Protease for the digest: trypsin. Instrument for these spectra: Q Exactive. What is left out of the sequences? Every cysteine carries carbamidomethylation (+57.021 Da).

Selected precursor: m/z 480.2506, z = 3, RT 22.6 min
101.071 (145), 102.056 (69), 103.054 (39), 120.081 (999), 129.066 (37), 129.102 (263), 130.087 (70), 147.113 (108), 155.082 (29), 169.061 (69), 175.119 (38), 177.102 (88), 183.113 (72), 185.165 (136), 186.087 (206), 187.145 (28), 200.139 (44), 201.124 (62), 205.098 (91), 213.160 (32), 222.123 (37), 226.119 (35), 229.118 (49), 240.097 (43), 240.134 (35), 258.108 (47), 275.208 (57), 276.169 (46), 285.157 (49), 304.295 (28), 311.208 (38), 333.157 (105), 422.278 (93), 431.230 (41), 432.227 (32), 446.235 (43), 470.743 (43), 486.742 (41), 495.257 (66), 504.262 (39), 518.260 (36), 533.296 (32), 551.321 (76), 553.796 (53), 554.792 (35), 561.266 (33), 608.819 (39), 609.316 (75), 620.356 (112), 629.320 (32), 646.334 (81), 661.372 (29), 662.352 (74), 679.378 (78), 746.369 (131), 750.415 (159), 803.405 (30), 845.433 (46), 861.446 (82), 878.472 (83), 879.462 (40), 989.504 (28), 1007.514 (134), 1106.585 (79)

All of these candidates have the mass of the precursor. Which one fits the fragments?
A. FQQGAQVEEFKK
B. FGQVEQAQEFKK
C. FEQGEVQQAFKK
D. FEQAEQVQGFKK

B, which is FGQVEQAQEFKK. Looking at matched b and y ions, we get 5 for A, 16 for B, 4 for C and 4 for D.

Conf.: secure
Explained peaks:
imm(Q): 101.071
imm(E): 102.056
imm(F): 120.081
y1-H2O: 129.102
y1-NH3: 130.087
y1: 147.113
a2: 177.102
int. GQ: 186.087
int. VE-CO: 201.124
b2: 205.098
int. VE: 229.118
int. EQ-H2O: 240.097
int. EQ: 258.108
y2: 275.208
int. FK: 276.169
int. GQV: 285.157
b3: 333.157
y3: 422.278
y7-NH3^2: 431.230
b4: 432.227
y8-H2O^2: 495.257
y8^2: 504.262
y4: 551.321
y9^2: 553.796
b5: 561.266
y10-H2O^2: 608.819
y10-NH3^2: 609.316
y11^2: 646.334
y5-H2O: 661.372
y5-NH3: 662.352
y5: 679.378
y6: 750.415
y7-NH3: 861.446
y7: 878.472
y8-H2O: 989.504
y8: 1007.514
y9: 1106.585